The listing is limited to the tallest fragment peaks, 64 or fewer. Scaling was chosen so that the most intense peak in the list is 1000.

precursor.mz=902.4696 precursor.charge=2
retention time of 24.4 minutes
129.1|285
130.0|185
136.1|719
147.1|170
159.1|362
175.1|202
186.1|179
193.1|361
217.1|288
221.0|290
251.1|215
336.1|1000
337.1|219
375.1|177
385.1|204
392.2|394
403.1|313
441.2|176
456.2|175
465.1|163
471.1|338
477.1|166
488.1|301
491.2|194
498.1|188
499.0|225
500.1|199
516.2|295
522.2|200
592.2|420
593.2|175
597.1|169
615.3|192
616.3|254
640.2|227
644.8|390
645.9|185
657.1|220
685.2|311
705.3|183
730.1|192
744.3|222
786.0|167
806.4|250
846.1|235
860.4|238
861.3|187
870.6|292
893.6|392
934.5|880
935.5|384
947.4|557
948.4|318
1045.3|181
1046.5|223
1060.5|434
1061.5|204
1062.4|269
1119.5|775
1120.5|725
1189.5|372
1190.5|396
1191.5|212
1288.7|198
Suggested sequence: SEEGLVEISEDKLSLR (confidence 0.99)
Modified residues: none
Calculated mass: 1802.9262 Da
Matched intensity: 31%
Backbone bonds with an ion: 11 of 15
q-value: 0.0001
From protein: La protein homolog (La, P40796)
Residues: 113-128
Explained peaks: 175.1 [y1+], 217.1 [b2+], 375.1 [y3+], 385.1 [b4-H2O+], 403.1 [b4+], 488.1 [y4+], 498.1 [b5-H2O+], 516.2 [b5+], 597.1 [b6-H2O+], 615.3 [b6+], 616.3 [y5+], 644.8 [y11++], 744.3 [b7+], 860.4 [y7+], 893.6 [precursor-H2O++], 947.4 [y8+], 948.4 [y8+ M+1], 1060.5 [y9+], 1061.5 [y9+ M+1], 1189.5 [y10+], 1288.7 [y11+]

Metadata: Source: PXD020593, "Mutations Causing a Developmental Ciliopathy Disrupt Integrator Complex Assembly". The study's record names Drosophila melanogaster and Homo sapiens. Sample details: strain: S2. Cleavage enzyme: trypsin. Run on Orbitrap Fusion. The fragment scans are low resolution (about ±0.5 m/z).